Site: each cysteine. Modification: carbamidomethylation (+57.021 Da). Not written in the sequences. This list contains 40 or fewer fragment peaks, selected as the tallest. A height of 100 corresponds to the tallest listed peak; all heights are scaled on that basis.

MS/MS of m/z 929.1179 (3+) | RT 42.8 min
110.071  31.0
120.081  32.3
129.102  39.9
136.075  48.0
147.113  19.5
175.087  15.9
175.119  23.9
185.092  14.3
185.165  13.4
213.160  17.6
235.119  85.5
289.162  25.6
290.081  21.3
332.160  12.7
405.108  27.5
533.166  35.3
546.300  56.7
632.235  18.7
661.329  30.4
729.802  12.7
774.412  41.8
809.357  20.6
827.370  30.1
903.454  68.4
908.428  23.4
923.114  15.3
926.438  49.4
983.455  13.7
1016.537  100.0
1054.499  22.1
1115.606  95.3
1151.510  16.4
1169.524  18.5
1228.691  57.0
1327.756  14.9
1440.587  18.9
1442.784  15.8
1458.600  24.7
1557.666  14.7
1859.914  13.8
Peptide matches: no reliable match
Neutral mass: 2784.332 Da

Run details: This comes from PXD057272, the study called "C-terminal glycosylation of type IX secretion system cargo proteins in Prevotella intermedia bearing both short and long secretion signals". Sampled organism(s): Prevotella intermedia ATCC 25611 = DSM 20706. Recorded for this sample: strain: ATCC 25611; medium: brain-heart infusion and tryptic soy broth with hemin, vitamin K and cysteine; time: 24 h growth. Digested with trypsin. Acquisition instrument: Orbitrap Fusion Lumos.